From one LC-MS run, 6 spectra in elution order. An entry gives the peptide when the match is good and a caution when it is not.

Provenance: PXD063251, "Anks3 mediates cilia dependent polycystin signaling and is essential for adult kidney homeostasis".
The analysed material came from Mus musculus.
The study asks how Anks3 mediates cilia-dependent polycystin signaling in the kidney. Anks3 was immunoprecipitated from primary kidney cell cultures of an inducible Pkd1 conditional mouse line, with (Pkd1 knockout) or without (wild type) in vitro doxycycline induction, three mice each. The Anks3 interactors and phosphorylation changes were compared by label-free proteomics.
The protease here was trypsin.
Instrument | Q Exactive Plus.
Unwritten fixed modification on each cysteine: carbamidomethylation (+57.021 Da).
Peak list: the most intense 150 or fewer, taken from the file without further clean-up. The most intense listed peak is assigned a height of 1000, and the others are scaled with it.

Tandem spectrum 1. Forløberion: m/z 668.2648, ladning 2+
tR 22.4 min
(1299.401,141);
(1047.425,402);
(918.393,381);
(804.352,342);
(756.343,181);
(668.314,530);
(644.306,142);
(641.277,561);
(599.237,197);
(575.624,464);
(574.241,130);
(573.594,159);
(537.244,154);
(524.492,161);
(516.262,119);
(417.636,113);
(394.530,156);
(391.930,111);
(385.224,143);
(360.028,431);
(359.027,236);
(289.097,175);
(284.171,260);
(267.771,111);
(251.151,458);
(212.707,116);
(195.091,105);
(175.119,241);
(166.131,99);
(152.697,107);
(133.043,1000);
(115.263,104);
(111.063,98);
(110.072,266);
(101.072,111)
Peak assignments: 284.171 y_2; 385.224 y_3; 516.262 y_4; 644.306 y_6; 804.352 y_7; 918.393 y_8; 1047.425 y_9; 289.097 b_3; 101.072 a_2; 110.072 immonium H; 133.043 immonium C(cam)
Assignment: GACENCGAMTHK (confident)
Theoretical neutral mass: 1334.5166 Da | Protein match: Pre-mRNA-splicing factor SLU7 (Slu7, Q8BHJ9)

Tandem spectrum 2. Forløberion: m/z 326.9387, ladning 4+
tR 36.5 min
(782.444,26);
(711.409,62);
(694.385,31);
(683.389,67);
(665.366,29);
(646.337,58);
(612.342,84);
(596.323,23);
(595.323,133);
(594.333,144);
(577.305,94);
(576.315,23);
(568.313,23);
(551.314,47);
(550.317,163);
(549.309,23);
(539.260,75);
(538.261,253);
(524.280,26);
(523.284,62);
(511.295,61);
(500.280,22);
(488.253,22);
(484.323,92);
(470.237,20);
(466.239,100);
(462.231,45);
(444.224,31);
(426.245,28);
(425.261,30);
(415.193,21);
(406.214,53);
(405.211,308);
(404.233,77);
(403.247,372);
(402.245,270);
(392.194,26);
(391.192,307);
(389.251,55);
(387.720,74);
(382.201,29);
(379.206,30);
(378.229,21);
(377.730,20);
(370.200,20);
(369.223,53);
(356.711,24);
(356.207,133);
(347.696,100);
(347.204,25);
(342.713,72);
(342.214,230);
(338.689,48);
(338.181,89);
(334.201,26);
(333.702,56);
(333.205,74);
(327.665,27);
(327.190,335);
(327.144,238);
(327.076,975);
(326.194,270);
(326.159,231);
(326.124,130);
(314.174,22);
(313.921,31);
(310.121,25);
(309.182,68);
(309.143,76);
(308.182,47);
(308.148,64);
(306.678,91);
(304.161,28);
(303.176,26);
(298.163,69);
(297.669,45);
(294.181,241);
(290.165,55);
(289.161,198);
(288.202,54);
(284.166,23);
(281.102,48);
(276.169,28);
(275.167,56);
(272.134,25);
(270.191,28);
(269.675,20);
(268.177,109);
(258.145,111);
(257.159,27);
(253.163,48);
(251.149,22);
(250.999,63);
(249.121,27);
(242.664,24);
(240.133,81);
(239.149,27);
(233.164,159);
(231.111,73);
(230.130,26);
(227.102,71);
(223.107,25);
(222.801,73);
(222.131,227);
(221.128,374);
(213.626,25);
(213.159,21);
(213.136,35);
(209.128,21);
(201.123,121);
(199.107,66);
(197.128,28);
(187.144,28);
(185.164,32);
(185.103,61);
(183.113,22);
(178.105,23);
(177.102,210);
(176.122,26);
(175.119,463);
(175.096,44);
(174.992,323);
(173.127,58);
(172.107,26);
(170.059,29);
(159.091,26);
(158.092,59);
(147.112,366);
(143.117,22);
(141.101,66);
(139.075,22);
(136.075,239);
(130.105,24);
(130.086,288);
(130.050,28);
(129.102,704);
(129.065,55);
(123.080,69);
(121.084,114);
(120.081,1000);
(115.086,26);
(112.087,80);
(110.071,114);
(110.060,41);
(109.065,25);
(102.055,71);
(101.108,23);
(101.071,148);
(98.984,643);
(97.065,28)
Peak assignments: 147.112 y_1; 294.181 y_2; 523.284 y_4; 594.333 y_5; 297.669 y_5++; 347.204 y_6++; 511.295 b_4; 612.342 b_5; 306.678 b_5++; 711.409 b_6; 356.207 b_6++; 782.444 b_7; 129.102 y_1-H2O; 130.086 y_1-NH3; 276.169 y_2-H2O; 405.211 y_3-NH3; 576.315 y_5-H2O; 577.305 y_5-NH3; 338.689 y_6-NH3++; 268.177 b_2-NH3; 595.323 b_5-NH3; 298.163 b_5-NH3++; 694.385 b_6-NH3; 347.696 b_6-NH3++; 101.108 a_1; 101.071 immonium Q; 102.055 immonium E; 112.087 immonium R-NH3; 120.081 immonium F; 121.084 immonium F isotope; 130.105 y_1-H2O isotope; 356.711 b_6++ isotope; 406.214 y_3-NH3 isotope; 596.323 b_5-NH3 isotope
Assignment: KRPETVATQFK (confident)
Theoretical neutral mass: 1303.7248 Da | Protein match: Unconventional myosin-Ic (Myo1c, Q9WTI7)

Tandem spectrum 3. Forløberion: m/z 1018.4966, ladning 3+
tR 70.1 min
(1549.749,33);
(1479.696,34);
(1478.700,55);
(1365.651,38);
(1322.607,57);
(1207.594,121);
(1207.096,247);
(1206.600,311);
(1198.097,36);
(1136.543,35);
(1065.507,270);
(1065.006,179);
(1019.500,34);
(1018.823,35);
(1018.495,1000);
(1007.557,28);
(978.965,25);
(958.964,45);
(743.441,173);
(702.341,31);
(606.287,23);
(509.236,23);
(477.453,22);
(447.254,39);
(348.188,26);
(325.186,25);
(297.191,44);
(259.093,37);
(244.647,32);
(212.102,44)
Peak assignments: 348.188 y_3; 447.254 y_4; 958.964 y_19++; 1065.006 y_21++; 1206.600 y_24++; 212.102 b_3; 325.186 b_4; 297.191 a_4; 1018.495 parent+++; 1018.823 parent+++ isotope; 1065.507 y_21++ isotope; 1207.096 y_24++ isotope; 1207.594 y_24++ 2nd isotope
Assignment: GPGLSTEPSVPDAQVSTRPSQSAGNADVNSK (possible)

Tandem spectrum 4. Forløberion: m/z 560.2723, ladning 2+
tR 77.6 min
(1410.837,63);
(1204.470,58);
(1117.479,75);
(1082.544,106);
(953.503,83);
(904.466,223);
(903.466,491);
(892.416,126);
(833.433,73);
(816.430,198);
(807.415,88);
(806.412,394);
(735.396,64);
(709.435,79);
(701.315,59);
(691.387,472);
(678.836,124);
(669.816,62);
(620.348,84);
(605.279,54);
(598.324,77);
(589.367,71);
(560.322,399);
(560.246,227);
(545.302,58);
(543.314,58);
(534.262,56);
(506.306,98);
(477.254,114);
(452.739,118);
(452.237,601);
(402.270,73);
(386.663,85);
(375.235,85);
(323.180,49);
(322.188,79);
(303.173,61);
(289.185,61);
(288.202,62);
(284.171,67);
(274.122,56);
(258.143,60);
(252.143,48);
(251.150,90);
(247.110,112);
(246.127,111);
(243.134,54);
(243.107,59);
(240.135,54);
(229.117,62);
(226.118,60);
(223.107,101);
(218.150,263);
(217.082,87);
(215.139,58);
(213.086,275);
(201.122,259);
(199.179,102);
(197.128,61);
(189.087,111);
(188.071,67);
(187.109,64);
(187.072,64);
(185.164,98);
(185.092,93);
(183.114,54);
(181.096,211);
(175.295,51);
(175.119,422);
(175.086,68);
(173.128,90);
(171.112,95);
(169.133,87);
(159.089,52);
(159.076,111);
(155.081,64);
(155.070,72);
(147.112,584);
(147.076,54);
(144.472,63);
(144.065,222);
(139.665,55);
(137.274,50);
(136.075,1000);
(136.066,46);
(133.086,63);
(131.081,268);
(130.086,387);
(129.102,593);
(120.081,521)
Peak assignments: 175.119 y_1; 322.188 y_2; 506.306 y_4; 620.348 y_5; 691.387 y_6; 806.412 y_7; 903.466 y_8; 452.237 y_8++; 217.082 b_2; 189.087 a_2; 120.081 immonium F; 452.739 y_8++ isotope; 807.415 y_7 isotope; 904.466 y_8 isotope
Assignment: DTPDANAIFR (probable)
Theoretical neutral mass: 1118.5356 Da | Protein match: Ras GTPase-activating protein 2 (Rasa2, P58069)

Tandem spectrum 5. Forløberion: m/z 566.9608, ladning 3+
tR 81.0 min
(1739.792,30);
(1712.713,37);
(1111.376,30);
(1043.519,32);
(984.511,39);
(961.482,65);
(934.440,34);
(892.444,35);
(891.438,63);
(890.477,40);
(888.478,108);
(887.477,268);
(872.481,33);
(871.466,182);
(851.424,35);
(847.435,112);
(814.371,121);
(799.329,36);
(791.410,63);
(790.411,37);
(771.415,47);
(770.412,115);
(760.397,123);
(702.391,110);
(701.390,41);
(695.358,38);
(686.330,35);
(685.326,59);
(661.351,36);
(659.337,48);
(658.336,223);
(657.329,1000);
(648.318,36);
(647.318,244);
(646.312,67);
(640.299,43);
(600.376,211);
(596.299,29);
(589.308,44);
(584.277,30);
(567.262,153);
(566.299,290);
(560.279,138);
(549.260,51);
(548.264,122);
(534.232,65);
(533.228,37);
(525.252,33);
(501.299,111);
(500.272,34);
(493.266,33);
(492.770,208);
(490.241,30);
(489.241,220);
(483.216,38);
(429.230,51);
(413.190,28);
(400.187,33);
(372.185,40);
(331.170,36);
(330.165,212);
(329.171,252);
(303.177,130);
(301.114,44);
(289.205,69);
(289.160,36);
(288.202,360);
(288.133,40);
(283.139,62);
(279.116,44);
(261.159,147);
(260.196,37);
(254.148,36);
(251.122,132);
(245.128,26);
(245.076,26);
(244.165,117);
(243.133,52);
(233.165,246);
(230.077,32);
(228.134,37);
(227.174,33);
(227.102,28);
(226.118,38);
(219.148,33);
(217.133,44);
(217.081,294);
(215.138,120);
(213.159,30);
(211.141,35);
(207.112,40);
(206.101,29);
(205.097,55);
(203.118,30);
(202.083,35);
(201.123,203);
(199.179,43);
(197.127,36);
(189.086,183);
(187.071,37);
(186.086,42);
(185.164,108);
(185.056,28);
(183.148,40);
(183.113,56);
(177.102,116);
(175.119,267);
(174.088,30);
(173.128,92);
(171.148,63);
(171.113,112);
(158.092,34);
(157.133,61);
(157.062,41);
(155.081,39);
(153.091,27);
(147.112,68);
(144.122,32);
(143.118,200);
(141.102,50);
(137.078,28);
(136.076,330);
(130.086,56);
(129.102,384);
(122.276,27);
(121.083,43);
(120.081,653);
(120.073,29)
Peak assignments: 175.119 y_1; 303.177 y_2; 489.241 y_4; 201.123 b_2; 657.329 b_6; 329.171 b_6++; 158.092 y_1-NH3; 183.113 b_2-H2O; 640.299 b_6-NH3; 173.128 a_2; 120.081 immonium F; 121.083 immonium F isotope; 490.241 y_4 isotope; 658.336 b_6 isotope; 659.337 b_6 2nd isotope
Assignment: SIQRDGVLFHGEGQR (probable)
Theoretical neutral mass: 1697.8598 Da | Protein match: Contactin-associated protein like 5-3 (Cntnap5c, Q0V8T7)

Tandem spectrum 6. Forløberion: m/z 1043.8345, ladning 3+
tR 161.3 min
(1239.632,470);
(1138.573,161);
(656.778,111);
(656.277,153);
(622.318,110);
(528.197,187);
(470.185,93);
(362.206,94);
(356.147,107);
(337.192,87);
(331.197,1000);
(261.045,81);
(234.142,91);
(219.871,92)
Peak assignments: 234.142 y_2; 331.197 y_3; 622.318 y_6; 1138.573 y_11; 528.197 b_5-NH3; 356.147 internal-PEE; 362.206 internal-TFL
Assignment: QETADAPEEWTAVTTFLTSSTLQSGFPSK (possible)